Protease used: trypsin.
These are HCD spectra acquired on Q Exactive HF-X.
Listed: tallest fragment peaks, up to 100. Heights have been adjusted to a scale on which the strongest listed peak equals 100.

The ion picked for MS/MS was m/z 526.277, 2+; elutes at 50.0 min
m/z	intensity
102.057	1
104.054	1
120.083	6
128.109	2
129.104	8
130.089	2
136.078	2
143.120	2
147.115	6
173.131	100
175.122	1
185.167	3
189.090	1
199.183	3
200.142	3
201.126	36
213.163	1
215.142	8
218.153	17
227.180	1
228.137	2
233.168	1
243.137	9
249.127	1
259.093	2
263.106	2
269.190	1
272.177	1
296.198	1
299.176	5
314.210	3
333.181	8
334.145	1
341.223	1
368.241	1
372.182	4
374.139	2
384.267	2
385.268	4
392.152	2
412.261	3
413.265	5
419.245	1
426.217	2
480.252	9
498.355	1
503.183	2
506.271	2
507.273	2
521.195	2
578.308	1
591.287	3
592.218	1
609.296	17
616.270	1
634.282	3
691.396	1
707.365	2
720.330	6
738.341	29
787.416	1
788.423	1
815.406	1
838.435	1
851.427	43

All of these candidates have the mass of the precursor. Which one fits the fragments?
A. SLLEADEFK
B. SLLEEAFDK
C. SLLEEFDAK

Best fit: C
b and y ions that find a matching peak: 7 for A, 8 for B and 10 for C.

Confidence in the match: 99%
Labelled peaks: {"102.057": "Imm-E", "120.083": "Imm-F", "129.104": "y1-H2O", "130.089": "y1-NH3", "147.115": "y1", "173.131": "a2", "199.183": "int(LL-CO)", "200.142": "y2-H2O", "201.126": "b2", "215.142": "int(LE-CO)", "218.153": "y2", "227.180": "int(LL)", "243.137": "int(LE)", "263.106": "int(FD)", "296.198": "b3-H2O", "314.210": "b3", "333.181": "y3", "334.145": "int(FDA)", "372.182": "int(LEE)", "374.139": "int(EFD-H2O)", "392.152": "int(EFD)", "426.217": "y7++", "480.252": "y4", "521.195": "int(EEFD)", "591.287": "y5-H2O", "609.296": "y5", "720.330": "y6-H2O", "738.341": "y6", "851.427": "y7"}